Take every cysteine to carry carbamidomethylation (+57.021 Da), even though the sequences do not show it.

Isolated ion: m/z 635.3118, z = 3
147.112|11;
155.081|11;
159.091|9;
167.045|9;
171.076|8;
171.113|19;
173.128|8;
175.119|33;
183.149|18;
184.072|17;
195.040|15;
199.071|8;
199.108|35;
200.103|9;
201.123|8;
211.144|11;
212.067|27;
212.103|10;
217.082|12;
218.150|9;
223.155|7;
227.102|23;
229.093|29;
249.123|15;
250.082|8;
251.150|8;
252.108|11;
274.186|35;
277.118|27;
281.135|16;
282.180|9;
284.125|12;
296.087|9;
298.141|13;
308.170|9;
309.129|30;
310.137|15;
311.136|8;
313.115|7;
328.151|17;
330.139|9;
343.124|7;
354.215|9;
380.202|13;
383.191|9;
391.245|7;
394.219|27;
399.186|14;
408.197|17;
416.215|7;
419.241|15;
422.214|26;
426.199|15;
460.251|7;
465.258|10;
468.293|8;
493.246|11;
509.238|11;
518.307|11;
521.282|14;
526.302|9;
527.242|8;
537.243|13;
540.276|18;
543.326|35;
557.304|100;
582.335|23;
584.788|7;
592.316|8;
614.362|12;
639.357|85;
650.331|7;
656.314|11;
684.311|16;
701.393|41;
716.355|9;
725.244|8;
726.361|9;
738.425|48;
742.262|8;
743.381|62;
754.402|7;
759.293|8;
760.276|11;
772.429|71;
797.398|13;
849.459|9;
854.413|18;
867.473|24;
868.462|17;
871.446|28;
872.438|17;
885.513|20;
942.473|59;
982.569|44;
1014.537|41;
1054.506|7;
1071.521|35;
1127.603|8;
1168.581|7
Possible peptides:
1) NNTSESGSIFEVGGGHIAK (prob. 99%)
Formula: C80H126N24O30
Monoisotopic mass: 1902.9072 Da
Precursor mass error: +3.4 ppm
Intensity explained: 22%
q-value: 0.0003
Species: Madurella mycetomatis
Neutral mass: 1902.914 Da
Order taken from the database: S4-I9, H16-I17
Identified fragments:
| m/z | ion |
|---|---|
| 147.11 | y1 |
| 201.12 | y2-NH3 |
| 212.07 | b2-NH3 |
| 218.15 | y2 |
| 229.09 | b2 |
| 252.11 | int(GGH) |
| 308.17 | int(GHI) |
| 309.13 | int(GGGH) |
| 313.12 | b3-NH3 |
| 330.14 | b3 |
| 468.29 | y4 |
| 582.34 | y6 |
| 639.36 | y7 |
| 738.43 | y8 |
| 759.29 | b8-H2O |
| 760.28 | b8-NH3 |
| 849.46 | y9-H2O |
| 867.47 | y9 |
| 1014.54 | y10 |

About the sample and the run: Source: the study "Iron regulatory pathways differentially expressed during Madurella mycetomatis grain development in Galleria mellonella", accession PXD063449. Sample organism: Madurella mycetomatis. Mycelia grown 7 days in iron-deplete medium, ground in liquid nitrogen, SDS lysis, FASP tryptic digest; 250 ng peptides on Dionex RSLCnano with Q Exactive, 2 h 13 min gradient, Top15 DDA; Proteome Discoverer search. Experimental condition: strain: MM55; material: mycelia; treatment: iron limitation; time: 7 days; medium: iron-deplete yeast nitrogen base with glucose and glutamine, pH 6.5; extract: SDS lysate, FASP tryptic digest. Protease used: trypsin. Run on Q Exactive, fragmented with HCD.